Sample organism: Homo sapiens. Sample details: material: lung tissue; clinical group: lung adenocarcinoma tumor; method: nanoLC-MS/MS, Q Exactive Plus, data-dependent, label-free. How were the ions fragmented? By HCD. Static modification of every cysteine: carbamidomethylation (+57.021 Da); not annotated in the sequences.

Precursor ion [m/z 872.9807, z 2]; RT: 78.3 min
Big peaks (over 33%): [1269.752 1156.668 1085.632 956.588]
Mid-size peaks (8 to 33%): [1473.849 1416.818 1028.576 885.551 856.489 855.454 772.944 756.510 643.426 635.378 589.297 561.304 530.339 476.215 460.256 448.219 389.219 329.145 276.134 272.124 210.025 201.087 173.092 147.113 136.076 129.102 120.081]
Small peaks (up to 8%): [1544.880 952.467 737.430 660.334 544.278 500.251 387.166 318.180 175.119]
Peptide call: AEAGFLAEAELLNLRK [high]
Calculated monoisotopic mass: 1743.9519 Da | Matched intensity: 85% | Bond coverage: 12 of 15 | Source protein: Transketolase (TKT, P29401) | Taxon: Homo sapiens | Neutral mass: 1743.947 Da
Assigned peaks:
120.081 → imm F
129.102 → y1-H2O
147.113 → y1
173.092 → a2
201.087 → b2
272.124 → b3
276.134 → internal AGF
318.180 → internal GFL
329.145 → b4
389.219 → internal AGFL
448.219 → a5
476.215 → b5
530.339 → y4
561.304 → a6
589.297 → b6
635.378 → y11++
643.426 → y5
660.334 → b7
737.430 → y13++
756.510 → y6
772.944 → y14++
885.551 → y7
956.588 → y8
1085.632 → y9
1156.668 → y10
1269.752 → y11
1416.818 → y12
1473.849 → y13
1544.880 → y14